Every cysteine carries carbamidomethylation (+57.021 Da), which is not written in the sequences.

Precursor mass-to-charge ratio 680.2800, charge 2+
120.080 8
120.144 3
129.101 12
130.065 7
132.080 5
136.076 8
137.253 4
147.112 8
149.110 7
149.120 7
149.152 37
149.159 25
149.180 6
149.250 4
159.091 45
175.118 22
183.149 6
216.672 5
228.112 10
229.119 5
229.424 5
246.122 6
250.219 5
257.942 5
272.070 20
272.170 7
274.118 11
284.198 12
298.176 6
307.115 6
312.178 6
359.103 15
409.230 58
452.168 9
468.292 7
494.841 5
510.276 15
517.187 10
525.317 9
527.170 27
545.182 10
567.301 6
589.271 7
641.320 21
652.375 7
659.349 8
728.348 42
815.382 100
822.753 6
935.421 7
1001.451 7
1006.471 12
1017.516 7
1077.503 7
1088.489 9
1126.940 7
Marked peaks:
* 815.382 = y7
* 409.230 = y3
* 159.091 = immonium W
* 728.348 = y6
* 527.170 = b4-18
* 175.118 = y1
* 641.320 = y5
* 272.070 = b2
* 510.276 = y4
* 359.103 = b3
* 274.118 = SW internal
* 517.187 = a4
* 545.182 = b4
* 1088.489 = y9
* 1001.451 = y8
* 246.122 = SW-28 internal
* 312.178 = y2
Putative IDs:
1. CQ[Ammonia-loss]SWSSMTPHR (90%)
Mods: ammonia loss on Q2 | Molecular formula: C56H82N18O18S2 | Theoretical neutral mass: 1358.5496 Da | Bond coverage: 9 of 10 | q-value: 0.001 | Observed mass: 1358.545 Da

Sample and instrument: This one is from Homo sapiens. Experimental condition: material: retinal pigment epithelium, organelle-enriched fraction; clinical group: early AMD (Minnesota Grading System stage 2). Digestion of the proteins employed trypsin. Acquisition instrument: Orbitrap Fusion Lumos.